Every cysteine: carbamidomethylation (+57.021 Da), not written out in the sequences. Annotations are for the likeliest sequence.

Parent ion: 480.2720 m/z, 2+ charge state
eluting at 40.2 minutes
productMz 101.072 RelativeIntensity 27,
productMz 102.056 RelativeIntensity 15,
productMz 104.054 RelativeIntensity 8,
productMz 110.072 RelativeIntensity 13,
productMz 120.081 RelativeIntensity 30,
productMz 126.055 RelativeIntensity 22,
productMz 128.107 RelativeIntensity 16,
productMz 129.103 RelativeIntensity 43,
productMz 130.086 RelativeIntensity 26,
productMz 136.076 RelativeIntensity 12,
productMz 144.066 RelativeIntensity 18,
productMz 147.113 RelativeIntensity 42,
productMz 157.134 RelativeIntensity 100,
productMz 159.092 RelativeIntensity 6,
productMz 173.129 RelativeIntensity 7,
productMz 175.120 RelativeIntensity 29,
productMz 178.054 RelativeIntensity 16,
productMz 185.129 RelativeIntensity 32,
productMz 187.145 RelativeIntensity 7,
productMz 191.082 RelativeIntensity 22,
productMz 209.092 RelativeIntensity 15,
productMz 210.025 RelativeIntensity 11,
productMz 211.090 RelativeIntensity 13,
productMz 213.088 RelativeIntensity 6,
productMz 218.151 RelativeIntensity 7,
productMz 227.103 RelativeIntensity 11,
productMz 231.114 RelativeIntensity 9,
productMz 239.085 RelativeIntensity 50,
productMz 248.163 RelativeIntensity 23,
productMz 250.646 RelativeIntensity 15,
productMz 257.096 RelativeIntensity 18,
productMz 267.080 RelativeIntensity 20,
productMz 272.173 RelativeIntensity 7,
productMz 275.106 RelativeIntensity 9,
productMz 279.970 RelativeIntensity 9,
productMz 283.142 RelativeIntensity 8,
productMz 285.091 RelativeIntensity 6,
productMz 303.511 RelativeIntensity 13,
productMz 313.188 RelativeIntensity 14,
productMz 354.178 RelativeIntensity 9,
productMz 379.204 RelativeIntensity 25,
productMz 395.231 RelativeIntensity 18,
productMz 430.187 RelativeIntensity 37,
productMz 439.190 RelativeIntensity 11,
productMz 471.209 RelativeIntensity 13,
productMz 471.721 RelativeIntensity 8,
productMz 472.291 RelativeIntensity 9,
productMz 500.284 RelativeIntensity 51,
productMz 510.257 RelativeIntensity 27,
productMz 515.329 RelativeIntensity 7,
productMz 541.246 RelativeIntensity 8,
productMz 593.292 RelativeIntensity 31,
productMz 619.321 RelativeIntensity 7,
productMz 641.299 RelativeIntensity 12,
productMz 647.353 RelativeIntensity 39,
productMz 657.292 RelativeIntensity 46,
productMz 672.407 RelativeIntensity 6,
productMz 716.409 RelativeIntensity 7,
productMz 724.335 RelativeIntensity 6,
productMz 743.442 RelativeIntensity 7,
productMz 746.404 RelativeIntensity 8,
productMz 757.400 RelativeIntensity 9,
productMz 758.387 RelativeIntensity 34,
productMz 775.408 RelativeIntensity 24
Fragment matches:
147.11 → y_1 +K
218.15 → y_2 +A
500.28 → y_5 +PNA
250.65 → y_5++
647.35 → y_6 +F
775.41 → y_7 +Q
185.13 → b_2 +AI
313.19 → b_3 +Q
129.10 → y_1-H2O
130.09 → y_1-NH3
758.39 → y_7-NH3
157.13 → a_2
283.14 → int. PNA
354.18 → int. PNAA
101.07 → Imm-Q
120.08 → Imm-F
Matches:
#1 AIQFPNAAK [almost certain]
Elemental formula: C44H70N12O12
Calculated mass: 958.5236 Da
Share of listed intensity explained: 41%
Residues whose order the peaks leave open: A1-I2, P5-A7

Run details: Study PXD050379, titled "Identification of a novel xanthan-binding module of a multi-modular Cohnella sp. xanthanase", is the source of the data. Biological source: Cohnella sp. Recorded for this sample: strain: 56 VKM B-36720; genome: JAZDQE000000000; material: culture supernatant (secretome); extract: in-gel tryptic digest. The protease here was trypsin. Instrument used: Q Exactive HF. Fragmentation used: HCD.